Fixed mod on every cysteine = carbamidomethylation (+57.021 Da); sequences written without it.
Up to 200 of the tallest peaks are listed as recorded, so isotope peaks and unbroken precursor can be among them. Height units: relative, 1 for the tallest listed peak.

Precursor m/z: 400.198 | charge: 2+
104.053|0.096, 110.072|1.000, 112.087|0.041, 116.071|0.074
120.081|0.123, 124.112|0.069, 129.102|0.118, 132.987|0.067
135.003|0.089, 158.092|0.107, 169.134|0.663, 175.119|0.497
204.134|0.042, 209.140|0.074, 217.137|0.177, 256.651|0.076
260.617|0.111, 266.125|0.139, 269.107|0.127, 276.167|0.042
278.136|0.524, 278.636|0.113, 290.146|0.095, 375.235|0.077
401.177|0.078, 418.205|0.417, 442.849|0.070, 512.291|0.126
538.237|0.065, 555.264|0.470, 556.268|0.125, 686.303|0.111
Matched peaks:
175.119 → y1 +R
290.146 → y2 +D
418.205 → y4 +AG
269.107 → b2 +MH
158.092 → y1-NH3
104.053 → Imm-M
110.072 → Imm-H
112.087 → Imm-R-NH3
Leading candidate: MHLAGDR
Certainty: 0.95
Competing matches: none in contention
Intensity explained: 40%; Backbone bonds with an ion: 4 of 6; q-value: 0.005; From protein: N-acyl-phosphatidylethanolamine-hydrolyzing phospholipase D (Napepld, A0A8I6AKD5); Residues: 1-7; Protein's organism: Rattus norvegicus; Measured neutral mass: 798.381 Da; Order taken from the database: M1-H2, A4-G5

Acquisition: In terms of species, the sample is from Rattus norvegicus. Recorded for this sample: method: nanoLC-MS/MS, data-dependent acquisition, label-free. The proteins were cleaved with trypsin.